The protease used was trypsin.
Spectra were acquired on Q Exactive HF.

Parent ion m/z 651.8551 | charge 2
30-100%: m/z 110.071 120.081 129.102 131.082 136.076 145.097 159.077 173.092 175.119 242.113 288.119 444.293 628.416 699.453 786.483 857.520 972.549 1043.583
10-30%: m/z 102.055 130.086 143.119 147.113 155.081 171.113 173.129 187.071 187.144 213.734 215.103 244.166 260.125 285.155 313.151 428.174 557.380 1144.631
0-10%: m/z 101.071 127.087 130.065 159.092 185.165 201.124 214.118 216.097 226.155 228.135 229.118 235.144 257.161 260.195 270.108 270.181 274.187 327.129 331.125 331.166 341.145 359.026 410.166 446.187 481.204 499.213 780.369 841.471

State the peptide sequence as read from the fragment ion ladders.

The precursor is at m/z 651.8551, its charge is 2+, and its neutral mass is 1301.696 Da.

y ladder, read from the C-terminal end, beginning with water plus a proton (19.018):
y1 175.119: +156.101 = R
y2 274.187: +99.068 = V
y4 444.293: +170.106 = a gap that fits A + V, or G + L/I (order open)
y5 557.380: +113.087 = L/I
y6 628.416: +71.036 = A
y7 699.453: +71.037 = A
y8 786.483: +87.030 = S
y9 857.520: +71.037 = A
y10 972.549: +115.029 = D
y11 1043.583: +71.034 = A
y12 1144.631: +101.048 = T
Remaining mass between the last y ion and MH+: 158.07 = a gap that fits A + S, or G + T (order open)

b ions read from the N-terminal end; the starting point is a proton (1.007):
b2 159.077: +158.070 = a gap that fits A + S, or G + T (order open)
b3 260.125: +101.048 = T
b(n) 446.187: +186.062 = a gap that fits W, or A + D, or E + G (order open)

So far the sequence reads (158.070 Da)TADASAAL(170.106 Da)VR, with masses in place of the unread parts. L stands for leucine or isoleucine, which have the same mass.

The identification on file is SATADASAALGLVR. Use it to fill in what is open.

158.070: SA, 158.069 by calculation
170.106: GL, 170.106 by calculation
The whole peptide comes to 1301.694 Da, against 1301.696 measured.

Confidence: confident
Fragment ions: a2 131.082 | int. LG-CO 143.119 | int. AT-CO 145.097 | int. AT-H2O 155.081 | b2 159.077 | int. LG 171.113 | int. AT 173.092 | y1 175.119 | int. AD 187.071 | b3-H2O 242.113 | y2-NH3 257.161 | b3 260.125 | int. TAD-H2O 270.108 | int. GLV 270.181 | y2 274.187 | int. TAD 288.119 | b4-H2O 313.151 | b5-H2O 428.174 | y4 444.293 | b5 446.187 | b6-H2O 499.213 | y5 557.380 | y6 628.416 | y7 699.453 | y8 786.483 | y9 857.520 | y10 972.549 | y11 1043.583 | y12 1144.631